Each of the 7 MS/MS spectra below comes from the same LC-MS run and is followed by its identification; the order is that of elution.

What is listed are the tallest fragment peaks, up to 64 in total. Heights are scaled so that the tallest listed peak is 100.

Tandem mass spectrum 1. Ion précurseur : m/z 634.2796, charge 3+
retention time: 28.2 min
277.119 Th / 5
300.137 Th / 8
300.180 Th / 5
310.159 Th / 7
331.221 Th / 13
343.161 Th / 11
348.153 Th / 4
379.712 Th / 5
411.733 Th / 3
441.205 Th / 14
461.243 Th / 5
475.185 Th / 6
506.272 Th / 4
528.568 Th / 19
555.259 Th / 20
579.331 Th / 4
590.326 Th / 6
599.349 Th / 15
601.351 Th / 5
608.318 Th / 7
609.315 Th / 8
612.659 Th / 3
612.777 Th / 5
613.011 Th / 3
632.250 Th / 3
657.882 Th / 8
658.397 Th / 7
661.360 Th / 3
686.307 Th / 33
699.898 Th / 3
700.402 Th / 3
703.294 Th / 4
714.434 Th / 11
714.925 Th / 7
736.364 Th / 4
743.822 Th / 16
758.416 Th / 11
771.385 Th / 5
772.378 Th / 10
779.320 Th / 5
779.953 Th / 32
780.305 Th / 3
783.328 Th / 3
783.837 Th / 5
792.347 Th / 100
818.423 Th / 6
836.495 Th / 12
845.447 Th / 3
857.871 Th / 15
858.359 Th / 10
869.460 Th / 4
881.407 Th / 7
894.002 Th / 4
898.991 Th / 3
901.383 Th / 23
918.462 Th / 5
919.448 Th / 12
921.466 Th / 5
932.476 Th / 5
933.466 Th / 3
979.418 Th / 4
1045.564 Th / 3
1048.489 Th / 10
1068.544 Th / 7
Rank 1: VSMPDFDIDFC(cam)QDRR, confident
Fragment annotation:
277.119 Th / 5 "?"
300.137 Th / 8 "b(3)-18"
300.180 Th / 5 "?"
310.159 Th / 7 "?"
331.221 Th / 13 "y(2)"
343.161 Th / 11 "?"
348.153 Th / 4 "?"
379.712 Th / 5 "?"
411.733 Th / 3 "?"
441.205 Th / 14 "y(6)^2"
461.243 Th / 5 "?"
475.185 Th / 6 "int(PDFD)"
506.272 Th / 4 "?"
528.568 Th / 19 "y(12)^3"
555.259 Th / 20 "y(8)^2"
579.331 Th / 4 "?"
590.326 Th / 6 "?"
599.349 Th / 15 "?"
601.351 Th / 5 "?"
608.318 Th / 7 "?"
609.315 Th / 8 "?"
612.659 Th / 3 "?"
612.777 Th / 5 "y(9)^2"
613.011 Th / 3 "?"
632.250 Th / 3 "?"
657.882 Th / 8 "?"
658.397 Th / 7 "?"
661.360 Th / 3 "?"
686.307 Th / 33 "y(10)^2"
699.898 Th / 3 "?"
700.402 Th / 3 "?"
703.294 Th / 4 "int(PDFDID)"
714.434 Th / 11 "?"
714.925 Th / 7 "?"
736.364 Th / 4 "?"
743.822 Th / 16 "y(11)^2"
758.416 Th / 11 "?"
771.385 Th / 5 "?"
772.378 Th / 10 "?"
779.320 Th / 5 "?"
779.953 Th / 32 "?"
780.305 Th / 3 "?"
783.328 Th / 3 "?"
783.837 Th / 5 "y(12)-17^2"
792.347 Th / 100 "y(12)^2"
818.423 Th / 6 "?"
836.495 Th / 12 "?"
845.447 Th / 3 "?"
857.871 Th / 15 "y(13)^2"
858.359 Th / 10 "?"
869.460 Th / 4 "?"
881.407 Th / 7 "y(6)"
894.002 Th / 4 "?"
898.991 Th / 3 "?"
901.383 Th / 23 "y(14)^2"
918.462 Th / 5 "?"
919.448 Th / 12 "?"
921.466 Th / 5 "?"
932.476 Th / 5 "?"
933.466 Th / 3 "?"
979.418 Th / 4 "y(7)-17"
1045.564 Th / 3 "?"
1048.489 Th / 10 "?"
1068.544 Th / 7 "?"

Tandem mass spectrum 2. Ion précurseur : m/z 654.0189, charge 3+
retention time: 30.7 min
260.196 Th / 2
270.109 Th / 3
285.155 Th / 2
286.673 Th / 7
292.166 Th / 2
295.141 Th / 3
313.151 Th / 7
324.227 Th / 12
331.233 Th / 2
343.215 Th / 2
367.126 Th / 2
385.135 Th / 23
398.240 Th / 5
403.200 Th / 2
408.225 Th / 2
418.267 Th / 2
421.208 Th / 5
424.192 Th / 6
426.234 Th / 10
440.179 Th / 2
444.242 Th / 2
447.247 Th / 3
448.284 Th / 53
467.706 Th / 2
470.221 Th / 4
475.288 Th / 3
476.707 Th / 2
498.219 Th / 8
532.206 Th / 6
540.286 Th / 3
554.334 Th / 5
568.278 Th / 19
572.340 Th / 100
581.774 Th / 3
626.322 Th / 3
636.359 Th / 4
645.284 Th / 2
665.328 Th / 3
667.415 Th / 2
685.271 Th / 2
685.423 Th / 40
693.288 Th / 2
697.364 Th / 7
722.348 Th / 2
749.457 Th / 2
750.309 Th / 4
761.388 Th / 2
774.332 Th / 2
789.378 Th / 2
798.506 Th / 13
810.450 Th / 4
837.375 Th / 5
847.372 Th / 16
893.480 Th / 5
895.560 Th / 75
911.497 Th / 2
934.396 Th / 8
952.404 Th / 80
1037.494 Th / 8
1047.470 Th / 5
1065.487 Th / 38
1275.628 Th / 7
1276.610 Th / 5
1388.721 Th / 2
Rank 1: KYEFPGDDIPIIPGSALK, confident
Fragment annotation:
260.196 Th / 2 "y(2)"
270.109 Th / 3 "int(PGD)"
285.155 Th / 2 "?"
286.673 Th / 7 "y(6)^2"
292.166 Th / 2 "b(2)"
295.141 Th / 3 "?"
313.151 Th / 7 "int(PGSA)"
324.227 Th / 12 "int(IPI)"
331.233 Th / 2 "y(3)"
343.215 Th / 2 "y(7)^2"
367.126 Th / 2 "?"
385.135 Th / 23 "int(PGDD)"
398.240 Th / 5 "?"
403.200 Th / 2 "b(3)-18"
408.225 Th / 2 "?"
418.267 Th / 2 "y(4)"
421.208 Th / 5 "b(3)"
424.192 Th / 6 "?"
426.234 Th / 10 "int(PGSAL)"
440.179 Th / 2 "int(YEF)"
444.242 Th / 2 "?"
447.247 Th / 3 "?"
448.284 Th / 53 "y(9)^2"
467.706 Th / 2 "b(8)-18^2"
470.221 Th / 4 "?"
475.288 Th / 3 "y(5)"
476.707 Th / 2 "b(8)^2"
498.219 Th / 8 "int(PGDDI)"
532.206 Th / 6 "?"
540.286 Th / 3 "?"
554.334 Th / 5 "y(6)-18"
568.278 Th / 19 "b(4)"
572.340 Th / 100 "y(6)"
581.774 Th / 3 "b(10)^2"
626.322 Th / 3 "?"
636.359 Th / 4 "?"
645.284 Th / 2 "?"
665.328 Th / 3 "b(5)"
667.415 Th / 2 "y(7)-18"
685.271 Th / 2 "?"
685.423 Th / 40 "y(7)"
693.288 Th / 2 "?"
697.364 Th / 7 "?"
722.348 Th / 2 "b(6)"
749.457 Th / 2 "?"
750.309 Th / 4 "?"
761.388 Th / 2 "?"
774.332 Th / 2 "?"
789.378 Th / 2 "?"
798.506 Th / 13 "y(8)"
810.450 Th / 4 "?"
837.375 Th / 5 "b(7)"
847.372 Th / 16 "?"
893.480 Th / 5 "?"
895.560 Th / 75 "y(9)"
911.497 Th / 2 "?"
934.396 Th / 8 "b(8)-18"
952.404 Th / 80 "b(8)"
1037.494 Th / 8 "a(9)"
1047.470 Th / 5 "b(9)-18"
1065.487 Th / 38 "b(9)"
1275.628 Th / 7 "b(11)"
1276.610 Th / 5 "?"
1388.721 Th / 2 "b(12)"

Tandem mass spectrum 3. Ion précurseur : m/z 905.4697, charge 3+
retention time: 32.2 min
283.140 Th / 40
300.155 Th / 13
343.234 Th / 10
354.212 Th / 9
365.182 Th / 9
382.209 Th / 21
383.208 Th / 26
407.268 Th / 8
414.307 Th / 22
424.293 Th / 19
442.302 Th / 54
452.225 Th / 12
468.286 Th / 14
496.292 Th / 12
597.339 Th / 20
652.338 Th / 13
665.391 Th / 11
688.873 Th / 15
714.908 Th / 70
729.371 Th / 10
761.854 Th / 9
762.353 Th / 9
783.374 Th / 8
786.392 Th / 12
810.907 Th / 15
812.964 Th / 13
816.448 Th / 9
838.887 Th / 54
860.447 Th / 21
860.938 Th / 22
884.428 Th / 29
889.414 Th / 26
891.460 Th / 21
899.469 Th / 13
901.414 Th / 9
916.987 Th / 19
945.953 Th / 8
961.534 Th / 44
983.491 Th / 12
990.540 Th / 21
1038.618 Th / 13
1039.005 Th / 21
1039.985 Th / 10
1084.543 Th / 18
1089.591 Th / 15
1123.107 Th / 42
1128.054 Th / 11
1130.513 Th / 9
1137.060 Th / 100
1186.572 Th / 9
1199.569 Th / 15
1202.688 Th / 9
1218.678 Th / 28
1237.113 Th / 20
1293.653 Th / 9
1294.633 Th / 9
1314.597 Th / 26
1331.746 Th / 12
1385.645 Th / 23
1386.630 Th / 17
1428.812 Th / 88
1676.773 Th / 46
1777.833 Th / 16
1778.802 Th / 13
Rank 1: KLTVPVWITPGHADDTVTMSLGYGR, confident
Fragment annotation:
283.140 Th / 40 "?"
300.155 Th / 13 "?"
343.234 Th / 10 "b(3)"
354.212 Th / 9 "?"
365.182 Th / 9 "?"
382.209 Th / 21 "?"
383.208 Th / 26 "int(PVW)"
407.268 Th / 8 "?"
414.307 Th / 22 "a(4)"
424.293 Th / 19 "b(4)-18"
442.302 Th / 54 "b(4)"
452.225 Th / 12 "y(4)"
468.286 Th / 14 "?"
496.292 Th / 12 "int(PVWI)"
597.339 Th / 20 "int(PVWIT)"
652.338 Th / 13 "y(6)"
665.391 Th / 11 "b(12)^2"
688.873 Th / 15 "?"
714.908 Th / 70 "?"
729.371 Th / 10 "?"
761.854 Th / 9 "y(14)^2"
762.353 Th / 9 "y(14)^2 13C"
783.374 Th / 8 "y(7)"
786.392 Th / 12 "?"
810.907 Th / 15 "?"
812.964 Th / 13 "?"
816.448 Th / 9 "?"
838.887 Th / 54 "y(16)^2"
860.447 Th / 21 "?"
860.938 Th / 22 "?"
884.428 Th / 29 "y(8)"
889.414 Th / 26 "y(17)^2"
891.460 Th / 21 "?"
899.469 Th / 13 "parent-18^3"
901.414 Th / 9 "?"
916.987 Th / 19 "?"
945.953 Th / 8 "y(18)^2"
961.534 Th / 44 "?"
983.491 Th / 12 "y(9)"
990.540 Th / 21 "?"
1038.618 Th / 13 "b(9)"
1039.005 Th / 21 "y(19)^2"
1039.985 Th / 10 "?"
1084.543 Th / 18 "y(10)"
1089.591 Th / 15 "?"
1123.107 Th / 42 "?"
1128.054 Th / 11 "y(21)-18^2"
1130.513 Th / 9 "?"
1137.060 Th / 100 "y(21)^2"
1186.572 Th / 9 "y(22)^2"
1199.569 Th / 15 "y(11)"
1202.688 Th / 9 "?"
1218.678 Th / 28 "?"
1237.113 Th / 20 "y(23)^2"
1293.653 Th / 9 "y(24)^2"
1294.633 Th / 9 "?"
1314.597 Th / 26 "y(12)"
1331.746 Th / 12 "?"
1385.645 Th / 23 "y(13)"
1386.630 Th / 17 "?"
1428.812 Th / 88 "?"
1676.773 Th / 46 "y(16)"
1777.833 Th / 16 "y(17)"
1778.802 Th / 13 "?"
Likely interfering peptide: NAPVPIGTVPIYQALEK, 2+, precursor 905.51. Ions: 283.140: b(3), 382.209: b(4), 961.534: y(8), 1218.678: y(11), 1428.812: y(13)

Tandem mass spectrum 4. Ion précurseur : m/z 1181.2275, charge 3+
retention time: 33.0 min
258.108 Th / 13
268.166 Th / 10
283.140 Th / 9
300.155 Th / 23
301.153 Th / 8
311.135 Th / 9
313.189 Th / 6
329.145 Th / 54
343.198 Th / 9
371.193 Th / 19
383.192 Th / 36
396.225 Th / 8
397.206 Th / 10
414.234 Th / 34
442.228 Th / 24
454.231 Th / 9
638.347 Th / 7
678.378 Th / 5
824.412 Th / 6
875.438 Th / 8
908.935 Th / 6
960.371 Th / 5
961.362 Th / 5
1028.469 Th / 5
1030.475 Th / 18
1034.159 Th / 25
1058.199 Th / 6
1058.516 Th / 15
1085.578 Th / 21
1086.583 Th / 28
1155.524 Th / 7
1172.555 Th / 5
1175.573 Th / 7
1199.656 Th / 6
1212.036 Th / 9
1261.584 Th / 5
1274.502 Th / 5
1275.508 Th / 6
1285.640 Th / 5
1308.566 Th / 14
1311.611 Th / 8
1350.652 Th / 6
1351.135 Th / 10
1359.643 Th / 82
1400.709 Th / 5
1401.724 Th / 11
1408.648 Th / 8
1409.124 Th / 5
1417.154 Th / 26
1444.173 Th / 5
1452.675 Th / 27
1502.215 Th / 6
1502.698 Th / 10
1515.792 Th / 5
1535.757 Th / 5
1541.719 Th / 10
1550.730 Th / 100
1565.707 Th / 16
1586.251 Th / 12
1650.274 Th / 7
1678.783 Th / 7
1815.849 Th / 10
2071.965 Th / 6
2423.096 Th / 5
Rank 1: IEGAAPVADPVVNTNYDHLGTVYDC(cam)YNTLFGR, probable
Fragment annotation:
258.108 Th / 13 "int(EGA)"
268.166 Th / 10 "int(APV)"
283.140 Th / 9 "?"
300.155 Th / 23 "b(3)"
301.153 Th / 8 "?"
311.135 Th / 9 "?"
313.189 Th / 6 "int(VVN)"
329.145 Th / 54 "int(EGAA)"
343.198 Th / 9 "a(4)"
371.193 Th / 19 "b(4)"
383.192 Th / 36 "int(PVAD)"
396.225 Th / 8 "?"
397.206 Th / 10 "?"
414.234 Th / 34 "a(5)"
442.228 Th / 24 "b(5)"
454.231 Th / 9 "?"
638.347 Th / 7 "b(7)"
678.378 Th / 5 "?"
824.412 Th / 6 "b(9)"
875.438 Th / 8 "?"
908.935 Th / 6 "?"
960.371 Th / 5 "?"
961.362 Th / 5 "?"
1028.469 Th / 5 "?"
1030.475 Th / 18 "y(8)"
1034.159 Th / 25 "?"
1058.199 Th / 6 "?"
1058.516 Th / 15 "?"
1085.578 Th / 21 "?"
1086.583 Th / 28 "?"
1155.524 Th / 7 "?"
1172.555 Th / 5 "?"
1175.573 Th / 7 "parent-17^3"
1199.656 Th / 6 "?"
1212.036 Th / 9 "y(20)^2"
1261.584 Th / 5 "y(21)^2"
1274.502 Th / 5 "?"
1275.508 Th / 6 "?"
1285.640 Th / 5 "?"
1308.566 Th / 14 "y(10)"
1311.611 Th / 8 "?"
1350.652 Th / 6 "y(23)-18^2"
1351.135 Th / 10 "y(23)-17^2"
1359.643 Th / 82 "y(23)^2"
1400.709 Th / 5 "?"
1401.724 Th / 11 "?"
1408.648 Th / 8 "y(24)-17^2"
1409.124 Th / 5 "b(26)-18^2"
1417.154 Th / 26 "y(24)^2"
1444.173 Th / 5 "y(25)-17^2"
1452.675 Th / 27 "y(25)^2"
1502.215 Th / 6 "y(26)^2"
1502.698 Th / 10 "?"
1515.792 Th / 5 "?"
1535.757 Th / 5 "?"
1541.719 Th / 10 "y(27)-18^2"
1550.730 Th / 100 "y(27)^2"
1565.707 Th / 16 "y(13)"
1586.251 Th / 12 "y(28)^2"
1650.274 Th / 7 "y(30)^2"
1678.783 Th / 7 "y(14)"
1815.849 Th / 10 "y(15)"
2071.965 Th / 6 "?"
2423.096 Th / 5 "y(20)"

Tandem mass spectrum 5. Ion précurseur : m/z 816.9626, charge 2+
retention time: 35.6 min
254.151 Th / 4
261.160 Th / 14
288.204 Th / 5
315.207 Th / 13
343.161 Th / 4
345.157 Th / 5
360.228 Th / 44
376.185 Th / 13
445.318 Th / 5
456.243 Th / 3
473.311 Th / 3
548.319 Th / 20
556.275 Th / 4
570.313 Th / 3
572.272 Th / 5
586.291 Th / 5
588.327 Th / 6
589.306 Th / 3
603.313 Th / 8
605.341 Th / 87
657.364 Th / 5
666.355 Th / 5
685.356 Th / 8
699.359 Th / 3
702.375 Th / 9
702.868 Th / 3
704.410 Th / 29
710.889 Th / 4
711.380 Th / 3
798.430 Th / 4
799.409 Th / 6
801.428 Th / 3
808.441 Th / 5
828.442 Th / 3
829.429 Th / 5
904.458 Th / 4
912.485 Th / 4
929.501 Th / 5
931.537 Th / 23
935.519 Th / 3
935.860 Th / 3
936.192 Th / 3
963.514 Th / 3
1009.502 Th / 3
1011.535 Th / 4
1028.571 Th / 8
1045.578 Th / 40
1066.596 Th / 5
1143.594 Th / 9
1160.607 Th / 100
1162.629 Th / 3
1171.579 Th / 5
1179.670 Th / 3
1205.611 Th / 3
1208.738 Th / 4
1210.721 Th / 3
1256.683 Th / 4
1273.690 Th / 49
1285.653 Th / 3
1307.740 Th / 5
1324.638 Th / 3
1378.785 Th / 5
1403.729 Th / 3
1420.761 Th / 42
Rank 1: VLFIDNLNVGPYLR, confident
Fragment annotation:
254.151 Th / 4 "int(VGP)"
261.160 Th / 14 "int(LF)"
288.204 Th / 5 "y(2)"
315.207 Th / 13 "?"
343.161 Th / 4 "int(IDN)"
345.157 Th / 5 "?"
360.228 Th / 44 "b(3)"
376.185 Th / 13 "int(FID)"
445.318 Th / 5 "a(4)"
456.243 Th / 3 "int(IDNL)"
473.311 Th / 3 "b(4)"
548.319 Th / 20 "y(4)"
556.275 Th / 4 "?"
570.313 Th / 3 "?"
572.272 Th / 5 "?"
586.291 Th / 5 "?"
588.327 Th / 6 "?"
589.306 Th / 3 "?"
603.313 Th / 8 "?"
605.341 Th / 87 "y(5)"
657.364 Th / 5 "?"
666.355 Th / 5 "?"
685.356 Th / 8 "b(6)-17"
699.359 Th / 3 "?"
702.375 Th / 9 "?"
702.868 Th / 3 "?"
704.410 Th / 29 "y(6)"
710.889 Th / 4 "y(12)^2"
711.380 Th / 3 "?"
798.430 Th / 4 "?"
799.409 Th / 6 "?"
801.428 Th / 3 "y(7)-17"
808.441 Th / 5 "parent-17^2"
828.442 Th / 3 "?"
829.429 Th / 5 "?"
904.458 Th / 4 "?"
912.485 Th / 4 "b(8)-17"
929.501 Th / 5 "b(8)"
931.537 Th / 23 "y(8)"
935.519 Th / 3 "?"
935.860 Th / 3 "?"
936.192 Th / 3 "?"
963.514 Th / 3 "?"
1009.502 Th / 3 "?"
1011.535 Th / 4 "?"
1028.571 Th / 8 "b(9)"
1045.578 Th / 40 "y(9)"
1066.596 Th / 5 "?"
1143.594 Th / 9 "?"
1160.607 Th / 100 "y(10)"
1162.629 Th / 3 "?"
1171.579 Th / 5 "?"
1179.670 Th / 3 "?"
1205.611 Th / 3 "?"
1208.738 Th / 4 "?"
1210.721 Th / 3 "?"
1256.683 Th / 4 "?"
1273.690 Th / 49 "y(11)"
1285.653 Th / 3 "?"
1307.740 Th / 5 "?"
1324.638 Th / 3 "?"
1378.785 Th / 5 "?"
1403.729 Th / 3 "y(12)-17"
1420.761 Th / 42 "y(12)"

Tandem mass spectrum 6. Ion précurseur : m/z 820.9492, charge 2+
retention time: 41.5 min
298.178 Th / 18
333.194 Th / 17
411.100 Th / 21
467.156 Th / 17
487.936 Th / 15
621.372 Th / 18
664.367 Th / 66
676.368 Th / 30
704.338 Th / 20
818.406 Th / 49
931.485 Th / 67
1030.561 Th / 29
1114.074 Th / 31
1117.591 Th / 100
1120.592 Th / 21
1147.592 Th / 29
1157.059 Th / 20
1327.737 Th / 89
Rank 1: EALPLSVLADVAEWK, probable
Fragment annotation:
298.178 Th / 18 "int(PLS)"
333.194 Th / 17 "y(2)"
411.100 Th / 21 "?"
467.156 Th / 17 "?"
487.936 Th / 15 "?"
621.372 Th / 18 "?"
664.367 Th / 66 "y(12)^2"
676.368 Th / 30 "?"
704.338 Th / 20 "?"
818.406 Th / 49 "y(7)"
931.485 Th / 67 "y(8)"
1030.561 Th / 29 "y(9)"
1114.074 Th / 31 "?"
1117.591 Th / 100 "y(10)"
1120.592 Th / 21 "?"
1147.592 Th / 29 "?"
1157.059 Th / 20 "?"
1327.737 Th / 89 "y(12)"

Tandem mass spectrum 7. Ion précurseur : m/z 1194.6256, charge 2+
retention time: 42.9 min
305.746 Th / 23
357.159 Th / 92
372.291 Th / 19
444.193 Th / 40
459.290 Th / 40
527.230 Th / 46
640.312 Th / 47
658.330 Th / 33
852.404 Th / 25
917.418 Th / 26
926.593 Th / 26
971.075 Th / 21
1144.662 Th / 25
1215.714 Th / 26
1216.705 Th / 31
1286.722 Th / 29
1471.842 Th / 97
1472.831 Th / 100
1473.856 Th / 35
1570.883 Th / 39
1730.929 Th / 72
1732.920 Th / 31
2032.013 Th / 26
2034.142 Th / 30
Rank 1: C(cam)PVSTIC(cam)VGQAASMGALLLLAGAK, probable
Fragment annotation:
305.746 Th / 23 "?"
357.159 Th / 92 "b(3)"
372.291 Th / 19 "?"
444.193 Th / 40 "b(4)"
459.290 Th / 40 "y(5)"
527.230 Th / 46 "b(5)-18"
640.312 Th / 47 "b(6)-18"
658.330 Th / 33 "b(6)"
852.404 Th / 25 "?"
917.418 Th / 26 "b(8)"
926.593 Th / 26 "y(10)"
971.075 Th / 21 "?"
1144.662 Th / 25 "y(12)"
1215.714 Th / 26 "y(13)"
1216.705 Th / 31 "?"
1286.722 Th / 29 "?"
1471.842 Th / 97 "y(16)"
1472.831 Th / 100 "?"
1473.856 Th / 35 "?"
1570.883 Th / 39 "y(17)"
1730.929 Th / 72 "y(18)"
1732.920 Th / 31 "?"
2032.013 Th / 26 "?"
2034.142 Th / 30 "?"

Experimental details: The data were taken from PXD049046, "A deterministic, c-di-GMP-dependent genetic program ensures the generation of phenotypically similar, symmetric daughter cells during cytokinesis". Species: Myxococcus xanthus. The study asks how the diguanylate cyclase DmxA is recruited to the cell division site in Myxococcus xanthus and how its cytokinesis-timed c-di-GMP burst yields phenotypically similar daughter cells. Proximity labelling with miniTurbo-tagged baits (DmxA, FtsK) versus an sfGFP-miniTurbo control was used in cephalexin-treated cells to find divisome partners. Sample details: material: cells; treatment: biotin 100 µM and cephalexin 35 µg/ml; time: 4 h; medium: 1% CTT liquid medium; extract: streptavidin enrichment of biotinylated proteins, on-bead tryptic digest. Cleaved with trypsin. Recorded with HCD fragmentation (instrument: Orbitrap Exploris 480).